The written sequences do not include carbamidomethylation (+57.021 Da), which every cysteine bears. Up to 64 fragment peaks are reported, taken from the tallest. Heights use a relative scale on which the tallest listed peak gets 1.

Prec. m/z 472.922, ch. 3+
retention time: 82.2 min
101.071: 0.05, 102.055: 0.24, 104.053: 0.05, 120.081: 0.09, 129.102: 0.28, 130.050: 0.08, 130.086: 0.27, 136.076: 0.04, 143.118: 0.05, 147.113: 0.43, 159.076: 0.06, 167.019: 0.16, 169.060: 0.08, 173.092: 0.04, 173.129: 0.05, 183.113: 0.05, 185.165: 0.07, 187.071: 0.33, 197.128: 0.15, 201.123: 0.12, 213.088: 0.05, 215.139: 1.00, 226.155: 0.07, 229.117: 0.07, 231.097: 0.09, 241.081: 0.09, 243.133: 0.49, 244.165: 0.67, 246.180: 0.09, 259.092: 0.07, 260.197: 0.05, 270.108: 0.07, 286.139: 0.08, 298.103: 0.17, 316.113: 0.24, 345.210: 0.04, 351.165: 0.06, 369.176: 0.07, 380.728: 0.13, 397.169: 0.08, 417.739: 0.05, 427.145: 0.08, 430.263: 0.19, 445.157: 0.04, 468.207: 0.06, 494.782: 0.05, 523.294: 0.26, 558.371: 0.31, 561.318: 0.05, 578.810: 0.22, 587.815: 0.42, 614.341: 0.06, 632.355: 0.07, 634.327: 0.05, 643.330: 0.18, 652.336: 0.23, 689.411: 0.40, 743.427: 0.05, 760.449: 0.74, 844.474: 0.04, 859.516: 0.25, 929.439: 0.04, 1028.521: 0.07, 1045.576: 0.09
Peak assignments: 147.113 (y(1) +K), 246.180 (y(2) +V), 173.129 (y(3)++ +V), 558.371 (y(5) +GR), 689.411 (y(6) +M), 345.210 (y(6)++), 760.449 (y(7) +A), 380.728 (y(7)++), 859.516 (y(8) +V), 430.263 (y(8)++), 494.782 (y(9)++ +E), 1045.576 (y(10) +G), 523.294 (y(10)++), 587.815 (y(11)++ +E), 652.336 (y(12)++ +E), 243.133 (b(2) +LE), 129.102 (y(1)-H2O), 130.086 (y(1)-NH3), 743.427 (y(7)-NH3), 578.810 (y(11)-H2O++), 643.330 (y(12)-H2O++), 215.139 (a(2)), 159.076 (EG-CO internal), 169.060 (EG-H2O internal), 187.071 (EG internal), 201.123 (EV-CO internal), 229.117 (EV internal), 231.097 (EE-CO internal), 241.081 (EE-H2O internal), 259.092 (EE internal), 286.139 (GEV internal), 298.103 (EEG-H2O internal), 316.113 (EEG internal), 445.157 (EEGE internal), 102.055 (immonium E), 104.053 (immonium M)
Call: LEEGEVAMGRVVK [0.99]
Elemental formula: C60H105N17O20S
Calculated monoisotopic mass: 1415.7442 Da
Share of listed intensity explained: 76%
Bond coverage: 11 of 12
Source protein: Protein RRP5 homolog (PDCD11, Q14690)
Species: Homo sapiens
Neutral mass: 1415.744 Da
Order taken from the database: G9-R10

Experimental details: Sampled organism(s): Homo sapiens. Recorded for this sample: material: colorectal tissue, microdissected cells (FFPE); clinical group: adenoma. Cleavage enzyme: trypsin. Fragmentation mode: HCD.